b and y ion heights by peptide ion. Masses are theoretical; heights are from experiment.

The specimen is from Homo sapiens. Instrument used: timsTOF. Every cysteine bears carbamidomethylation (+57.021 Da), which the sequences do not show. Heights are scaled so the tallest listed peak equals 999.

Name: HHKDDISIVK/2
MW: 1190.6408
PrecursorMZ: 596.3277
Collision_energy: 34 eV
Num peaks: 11
246.181 673 y2
559.381 702 y5
633.274 583 b5
674.408 514 y6
746.358 752 b6
789.435 653 y7
833.390 376 b7
917.530 801 y8
946.474 999 b8
1045.542 989 b9
1054.589 969 y9

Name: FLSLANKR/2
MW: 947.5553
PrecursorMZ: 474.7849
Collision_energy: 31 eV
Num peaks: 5
261.160 923 b2
488.294 476 y4
601.378 476 y5
688.410 999 y6
801.494 619 y7

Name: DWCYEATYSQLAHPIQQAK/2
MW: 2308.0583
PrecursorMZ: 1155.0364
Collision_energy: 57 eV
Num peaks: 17
302.114 424 b2
346.208 905 y3
462.144 500 b3
474.267 801 y4
587.351 500 y5
625.208 547 b4
684.404 999 y6
754.250 358 b5
821.463 811 y7
825.287 622 b6
892.500 207 y8
926.335 839 b7
1005.584 698 y9
1133.643 669 y10
1220.675 415 y11
1383.738 434 y12
1555.823 782 y14

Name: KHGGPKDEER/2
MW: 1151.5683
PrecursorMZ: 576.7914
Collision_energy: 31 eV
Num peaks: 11
266.161 425 b2
323.183 873 b3
380.204 609 b4
433.204 999 y3
477.257 264 b5
605.352 700 b6
773.379 574 y6
830.400 172 y7
887.422 804 y8
978.464 517 b9
1024.481 264 y9

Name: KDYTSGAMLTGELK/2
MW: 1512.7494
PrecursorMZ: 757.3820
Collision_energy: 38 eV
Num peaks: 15
407.193 599 b3
446.261 699 y4
508.240 515 b4
547.309 999 y5
652.294 284 b6
660.393 599 y6
723.331 377 b7
791.433 546 y7
854.371 238 b8
862.470 292 y8
919.492 484 y9
967.455 300 b9
1006.524 922 y10
1107.571 307 y11
1270.635 307 y12

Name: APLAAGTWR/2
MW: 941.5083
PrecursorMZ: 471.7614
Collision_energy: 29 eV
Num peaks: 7
353.218 524 b4
462.246 188 y3
519.267 328 y4
590.305 999 y5
661.342 500 y6
774.426 811 y7
871.478 295 y8

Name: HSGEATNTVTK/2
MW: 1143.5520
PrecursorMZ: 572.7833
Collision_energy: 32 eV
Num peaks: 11
248.160 806 y2
347.229 967 y3
448.277 666 y4
583.247 999 b6
663.367 473 y6
697.290 741 b7
798.338 311 b8
897.406 430 b9
920.468 365 y9
998.454 677 b10
1007.500 107 y10

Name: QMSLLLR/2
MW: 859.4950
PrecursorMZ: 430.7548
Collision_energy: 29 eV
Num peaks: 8
175.119 47 y1
288.203 152 y2
347.138 17 b3
401.287 420 y3
460.222 48 b4
514.371 147 y4
601.403 999 y5
732.444 149 y6